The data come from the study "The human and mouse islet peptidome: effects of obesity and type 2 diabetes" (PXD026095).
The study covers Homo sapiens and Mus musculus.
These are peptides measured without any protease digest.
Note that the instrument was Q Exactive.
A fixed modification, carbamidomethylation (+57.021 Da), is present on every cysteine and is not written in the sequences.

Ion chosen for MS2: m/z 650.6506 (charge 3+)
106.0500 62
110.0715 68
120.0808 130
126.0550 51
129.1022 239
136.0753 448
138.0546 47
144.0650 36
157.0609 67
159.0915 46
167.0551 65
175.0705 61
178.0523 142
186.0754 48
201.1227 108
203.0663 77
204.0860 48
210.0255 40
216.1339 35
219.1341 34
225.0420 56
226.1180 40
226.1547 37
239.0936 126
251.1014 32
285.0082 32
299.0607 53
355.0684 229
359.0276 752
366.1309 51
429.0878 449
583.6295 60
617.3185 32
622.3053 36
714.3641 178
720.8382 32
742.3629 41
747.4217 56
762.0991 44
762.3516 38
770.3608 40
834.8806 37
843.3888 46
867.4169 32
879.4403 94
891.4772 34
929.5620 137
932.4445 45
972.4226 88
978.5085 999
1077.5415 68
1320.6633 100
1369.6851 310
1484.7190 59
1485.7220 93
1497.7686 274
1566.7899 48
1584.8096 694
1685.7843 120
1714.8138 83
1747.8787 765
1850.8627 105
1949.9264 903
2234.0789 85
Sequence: SDYSKYLDSRRAQDFV, probability 90%
Modified residues: none; Chemical formula: C85H128N24O29; Error: +1.1 ppm; Explained intensity: 54%
Peak labels: 978.5085 is y8 | 1949.9264 is precursor | 1747.8787 is y14 | 1584.8096 is y13 | 136.0753 is Imm-Y | 1369.6851 is y11 | 1497.7686 is y12 | 120.0808 is Imm-F | 1685.7843 is b14 | 972.4226 is b8 | 203.0663 is b2 | 175.0705 is a2 | 366.1309 is b3 | 1566.7899 is y13-H2O | 843.3888 is b14++ | 834.8806 is b14-NH3++ | 216.1339 is internal SK | 891.4772 is y7 | 251.1014 is internal YS